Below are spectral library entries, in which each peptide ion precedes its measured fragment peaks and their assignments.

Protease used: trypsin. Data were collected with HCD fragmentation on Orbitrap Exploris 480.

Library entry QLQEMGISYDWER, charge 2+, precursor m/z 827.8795
(110.071,6),
(120.081,7),
(129.066,9),
(129.102,12),
(136.076,11) = imm(Y),
(147.113,6),
(159.092,6) = imm(W),
(175.119,31) = y1,
(196.145,22),
(197.129,32),
(214.155,44) = a2,
(215.139,9),
(224.140,24) = b2-H2O,
(225.124,14) = b2-NH3,
(241.082,14),
(242.150,24) = b2,
(258.109,26) = internal QE,
(284.197,6),
(304.162,7) = y2,
(352.198,13) = b3-H2O,
(353.182,44) = b3-NH3,
(370.209,12) = b3,
(481.241,13) = b4-H2O,
(482.224,29) = b4-NH3,
(490.241,51) = y3,
(499.251,6) = b4,
(605.267,11) = y4,
(670.288,6) = b6-NH3,
(698.303,7) = y11-H2O++,
(768.331,17) = y5,
(799.467,7),
(818.875,26) = parent-H2O++,
(855.363,75) = y6,
(968.447,20) = y7,
(1025.468,100) = y8,
(1156.508,57) = y9,
(1267.534,7) = y10-H2O,
(1285.551,48) = y10,
(1396.587,15) = y11-NH3,
(1413.610,39) = y11
Match confidence: 99%

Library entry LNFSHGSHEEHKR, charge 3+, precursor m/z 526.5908
(110.071,91) = imm(H),
(120.081,17) = imm(F),
(129.102,33),
(131.082,13),
(156.077,24),
(159.076,40),
(175.119,77) = y1,
(183.113,24),
(187.072,35),
(211.108,15) = b2-NH3,
(217.119,17),
(228.135,41) = b2,
(234.124,15),
(316.114,14),
(368.209,14),
(383.216,26),
(423.724,15),
(440.273,22) = y3,
(450.881,14) = y11+++,
(468.248,14),
(486.219,15),
(490.238,26) = y8++,
(494.735,100),
(520.274,41),
(558.768,56) = y9++,
(569.315,18) = y4,
(602.284,52) = y10++,
(634.359,23),
(667.310,16) = y11-NH3++,
(675.819,52) = y11++,
(698.358,17) = y5,
(724.328,16) = y12-NH3++,
(732.840,44) = y12++,
(735.407,36),
(738.324,22),
(746.377,13),
(835.418,14) = y6,
(864.450,21),
(922.449,14) = y7,
(979.470,45) = y8
Match confidence: 99%